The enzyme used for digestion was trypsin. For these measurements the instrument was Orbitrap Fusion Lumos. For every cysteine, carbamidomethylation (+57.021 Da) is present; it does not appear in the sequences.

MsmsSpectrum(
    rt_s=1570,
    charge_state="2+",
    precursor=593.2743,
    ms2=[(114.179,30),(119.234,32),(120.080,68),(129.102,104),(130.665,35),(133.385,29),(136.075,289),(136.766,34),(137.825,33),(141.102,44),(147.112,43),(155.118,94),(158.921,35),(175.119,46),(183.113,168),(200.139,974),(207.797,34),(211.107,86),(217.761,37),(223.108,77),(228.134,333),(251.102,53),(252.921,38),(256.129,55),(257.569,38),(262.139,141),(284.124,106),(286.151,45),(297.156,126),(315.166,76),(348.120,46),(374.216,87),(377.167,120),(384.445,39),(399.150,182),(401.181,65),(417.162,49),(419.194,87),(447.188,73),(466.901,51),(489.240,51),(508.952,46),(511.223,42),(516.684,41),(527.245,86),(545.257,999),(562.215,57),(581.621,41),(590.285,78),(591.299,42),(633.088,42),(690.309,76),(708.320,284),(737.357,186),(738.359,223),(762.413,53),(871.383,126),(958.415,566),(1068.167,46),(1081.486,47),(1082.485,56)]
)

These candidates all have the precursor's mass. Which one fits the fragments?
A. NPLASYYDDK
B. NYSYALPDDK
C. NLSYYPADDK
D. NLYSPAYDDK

Answer: C

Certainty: near certain
Interpreted peaks: 129.102 is y1-H2O; 136.075 is Y immonium; 147.112 is y1; 200.139 is a2; 211.107 is b2-NH3; 223.108 is int(SY-CO); 228.134 is b2; 251.102 is int(SY); 262.139 is y2; 284.124 is int(PAD); 297.156 is b3-H2O; 315.166 is b3; 377.167 is y3; 399.150 is int(PADD); 447.188 is int(YPAD); 527.245 is y5-H2O; 545.257 is y5; 690.309 is y6-H2O; 708.320 is y6; 871.383 is y7; 958.415 is y8